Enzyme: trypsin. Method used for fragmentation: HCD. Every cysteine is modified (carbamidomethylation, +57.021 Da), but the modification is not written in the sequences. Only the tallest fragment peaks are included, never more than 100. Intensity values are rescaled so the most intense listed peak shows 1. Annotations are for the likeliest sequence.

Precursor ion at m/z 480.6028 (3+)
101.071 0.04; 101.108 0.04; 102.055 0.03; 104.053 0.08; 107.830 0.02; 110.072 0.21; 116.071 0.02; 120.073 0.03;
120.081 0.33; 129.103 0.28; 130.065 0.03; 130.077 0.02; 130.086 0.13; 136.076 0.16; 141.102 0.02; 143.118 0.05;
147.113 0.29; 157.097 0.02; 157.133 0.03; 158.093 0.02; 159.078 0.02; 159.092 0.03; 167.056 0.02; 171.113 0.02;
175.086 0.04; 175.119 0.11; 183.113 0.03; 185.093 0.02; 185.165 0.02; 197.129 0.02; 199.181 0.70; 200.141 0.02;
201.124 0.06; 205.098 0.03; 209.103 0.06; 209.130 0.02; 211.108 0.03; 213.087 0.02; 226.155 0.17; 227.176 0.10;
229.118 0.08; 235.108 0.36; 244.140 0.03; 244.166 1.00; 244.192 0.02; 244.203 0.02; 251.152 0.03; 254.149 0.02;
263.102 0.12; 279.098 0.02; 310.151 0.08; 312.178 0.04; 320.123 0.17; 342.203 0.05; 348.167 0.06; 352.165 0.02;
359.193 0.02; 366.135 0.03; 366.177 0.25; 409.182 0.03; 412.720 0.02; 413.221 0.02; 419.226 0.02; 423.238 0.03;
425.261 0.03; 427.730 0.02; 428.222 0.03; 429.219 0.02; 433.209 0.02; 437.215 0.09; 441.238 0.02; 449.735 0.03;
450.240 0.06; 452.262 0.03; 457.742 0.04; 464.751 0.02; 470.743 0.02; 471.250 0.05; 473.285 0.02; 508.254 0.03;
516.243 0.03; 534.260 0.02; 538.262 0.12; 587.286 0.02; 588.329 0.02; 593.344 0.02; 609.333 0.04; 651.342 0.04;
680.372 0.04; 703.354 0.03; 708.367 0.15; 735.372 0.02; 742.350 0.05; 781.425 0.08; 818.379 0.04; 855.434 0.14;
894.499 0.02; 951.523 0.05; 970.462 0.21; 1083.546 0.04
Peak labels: 147.113 is y1 +K, 244.166 is y2 +P, 359.193 is y3 +D, 609.333 is y5 +HL, 680.372 is y6 +A, 781.425 is y7 +T, 894.499 is y8 +L, 951.523 is y9 +G, 227.176 is b2 +LI, 342.203 is b3 +D, 129.103 is y1-H2O, 130.086 is y1-NH3, 226.155 is y2-H2O, 199.181 is a2, 143.118 is internal GL-CO, 171.113 is internal GL, 185.093 is internal DP-CO, 201.124 is internal ID-CO, 205.098 is internal FG, 209.103 is internal AH, 213.087 is internal DP, 229.118 is internal ID, 235.108 is internal DF-CO, 251.152 is internal HL, 263.102 is internal DF, 310.151 is internal TAH, 320.123 is internal DFG, 366.177 is internal HLD, 419.226 is internal FGLT, 423.238 is internal LTAH, 433.209 is internal IDFG, 437.215 is internal AHLD, 101.108 is immonium K, 110.072 is immonium H, 120.081 is immonium F
Interpretation: LIDFGLTAHLDPK
Conf.: 0.99
Other contenders: none in contention
PTMs: none
Calculated mass: 1438.7820 Da
Matched intensity: 67%